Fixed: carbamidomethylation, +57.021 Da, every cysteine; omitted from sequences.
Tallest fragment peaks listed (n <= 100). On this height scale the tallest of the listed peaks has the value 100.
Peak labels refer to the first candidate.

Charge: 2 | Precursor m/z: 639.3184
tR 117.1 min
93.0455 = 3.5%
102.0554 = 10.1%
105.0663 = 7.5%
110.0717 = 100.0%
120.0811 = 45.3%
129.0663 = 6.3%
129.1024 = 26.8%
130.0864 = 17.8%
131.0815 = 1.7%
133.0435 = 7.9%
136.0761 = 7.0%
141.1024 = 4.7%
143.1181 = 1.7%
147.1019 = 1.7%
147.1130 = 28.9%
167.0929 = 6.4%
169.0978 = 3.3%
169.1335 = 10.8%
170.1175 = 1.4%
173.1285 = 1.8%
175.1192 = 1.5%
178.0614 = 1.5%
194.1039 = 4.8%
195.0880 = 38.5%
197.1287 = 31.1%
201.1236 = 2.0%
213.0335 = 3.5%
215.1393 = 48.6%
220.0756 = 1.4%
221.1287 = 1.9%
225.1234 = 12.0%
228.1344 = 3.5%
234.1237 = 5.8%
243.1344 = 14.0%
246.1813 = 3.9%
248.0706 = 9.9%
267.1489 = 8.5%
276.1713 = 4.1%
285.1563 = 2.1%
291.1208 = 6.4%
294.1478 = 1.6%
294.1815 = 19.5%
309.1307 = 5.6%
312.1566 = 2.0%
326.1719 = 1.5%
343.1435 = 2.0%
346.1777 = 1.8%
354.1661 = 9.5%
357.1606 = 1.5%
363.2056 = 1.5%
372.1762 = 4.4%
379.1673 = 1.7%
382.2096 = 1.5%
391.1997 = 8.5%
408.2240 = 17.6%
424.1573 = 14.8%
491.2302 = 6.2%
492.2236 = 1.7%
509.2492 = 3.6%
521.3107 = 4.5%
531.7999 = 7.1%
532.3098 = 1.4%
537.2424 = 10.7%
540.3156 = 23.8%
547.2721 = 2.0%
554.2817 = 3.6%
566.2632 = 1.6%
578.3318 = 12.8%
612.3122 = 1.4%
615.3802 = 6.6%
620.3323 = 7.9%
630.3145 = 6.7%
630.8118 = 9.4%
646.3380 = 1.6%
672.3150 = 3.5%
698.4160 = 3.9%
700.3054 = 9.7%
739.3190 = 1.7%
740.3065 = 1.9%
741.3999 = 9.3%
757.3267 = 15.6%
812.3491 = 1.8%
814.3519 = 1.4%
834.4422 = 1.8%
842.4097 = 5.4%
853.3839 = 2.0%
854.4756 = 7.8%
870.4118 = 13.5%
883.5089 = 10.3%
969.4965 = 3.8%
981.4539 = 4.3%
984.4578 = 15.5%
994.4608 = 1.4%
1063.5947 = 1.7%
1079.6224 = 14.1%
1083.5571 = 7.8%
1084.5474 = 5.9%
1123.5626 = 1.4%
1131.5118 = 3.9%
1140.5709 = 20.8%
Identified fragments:
m/z 147.1130: y1
m/z 294.1815: y2
m/z 408.2240: y3
m/z 521.3107: y4
m/z 578.3318: y5
m/z 741.3999: y6
m/z 854.4756: y7
m/z 969.4965: y8
m/z 1083.5571: y9
m/z 1140.5709: y10
m/z 195.0880: b2
m/z 309.1307: b3
m/z 424.1573: b4
m/z 537.2424: b5
m/z 700.3054: b6
m/z 757.3267: b7
m/z 379.1673: b7++
m/z 870.4118: b8
m/z 984.4578: b9
m/z 1131.5118: b10
m/z 566.2632: b10++
m/z 129.1024: y1-H2O
m/z 130.0864: y1-NH3
m/z 276.1713: y2-H2O
m/z 391.1997: y3-NH3
m/z 291.1208: b3-H2O
m/z 739.3190: b7-H2O
m/z 740.3065: b7-NH3
m/z 853.3839: b8-NH3
m/z 167.0929: a2
m/z 509.2492: a5
m/z 672.3150: a6
m/z 630.3145: precursor-H2O++
m/z 630.8118: precursor-NH3++
m/z 228.1344: int(LN)
m/z 285.1563: int(GLN)
m/z 110.0717: immonium H
m/z 120.0811: immonium F
m/z 136.0761: immonium Y
Sequence: HGNDLYGLNFK
Reliability: confident, 99%
Precursor error: +1.7 ppm; Matched intensity: 59%; Backbone bonds with an ion: 10 of 10; Residues the ladder does not order: none

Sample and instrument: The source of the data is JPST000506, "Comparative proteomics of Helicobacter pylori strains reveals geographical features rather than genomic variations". Conditions of this sample: organism: Helicobacter pylori. Digestion was done with trypsin.